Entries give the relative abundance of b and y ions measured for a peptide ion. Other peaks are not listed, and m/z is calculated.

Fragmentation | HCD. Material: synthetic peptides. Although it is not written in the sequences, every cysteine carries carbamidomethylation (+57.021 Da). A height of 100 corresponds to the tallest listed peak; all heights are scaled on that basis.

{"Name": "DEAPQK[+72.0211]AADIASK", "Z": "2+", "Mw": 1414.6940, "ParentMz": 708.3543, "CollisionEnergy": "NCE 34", "mz_array": [147.113, 234.145, 245.077, 305.182, 316.114, 413.167, 418.266, 502.275, 533.293, 550.801, 586.320, 604.330, 675.367, 741.341, 875.483, 1003.542, 1100.595, 1171.632], "intensity_array": [20, 34, 91, 23, 13, 3, 22, 7, 15, 100, 10, 17, 35, 5, 38, 8, 52, 5], "ion": ["y1", "y2", "b2", "y3", "b3", "b4", "y4", "y9^2+", "y5", "y10^2+", "y11^2+", "y6", "y7", "b6", "y8", "y9", "y10", "y11"]}

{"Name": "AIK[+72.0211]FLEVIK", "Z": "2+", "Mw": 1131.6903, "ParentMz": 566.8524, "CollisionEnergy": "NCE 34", "mz_array": [147.113, 185.128, 260.197, 359.265, 385.245, 474.792, 488.308, 532.313, 601.392, 748.460, 948.576], "intensity_array": [47, 21, 25, 24, 33, 15, 21, 5, 41, 92, 100], "ion": ["y1", "b2", "y2", "y3", "b3", "y7^2+", "y4", "b4", "y5", "y6", "y7"]}

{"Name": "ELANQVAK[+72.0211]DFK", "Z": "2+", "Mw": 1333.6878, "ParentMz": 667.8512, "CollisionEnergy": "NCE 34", "mz_array": [147.113, 243.134, 294.181, 314.171, 409.208, 428.214, 556.273, 603.330, 609.324, 680.361, 779.430, 907.488, 1021.531, 1092.568], "intensity_array": [25, 36, 40, 5, 30, 3, 4, 2, 32, 100, 55, 18, 36, 40], "ion": ["y1", "b2", "y2", "b3", "y3", "b4", "b5", "y10^2+", "y4", "y5", "y6", "y7", "y8", "y9"]}

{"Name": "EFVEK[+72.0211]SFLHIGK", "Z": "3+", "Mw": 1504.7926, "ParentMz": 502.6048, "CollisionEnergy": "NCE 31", "mz_array": [147.113, 204.134, 227.642, 277.118, 317.218, 353.176, 357.719, 376.187, 401.235, 454.277, 470.227, 501.293, 565.814, 567.361, 615.348, 688.882, 705.345, 714.430, 801.462, 1001.578, 1130.620], "intensity_array": [100, 80, 6, 34, 47, 1, 6, 3, 41, 63, 2, 50, 28, 42, 40, 1, 4, 25, 78, 21, 5], "ion": ["y1", "y2", "y4^2+", "b2", "y3", "b5^2+", "y6^2+", "b3", "y7^2+", "y4", "b7^2+", "y8^2+", "y9^2+", "y5", "y10^2+", "y11^2+", "b5", "y6", "y7", "y8", "y9"]}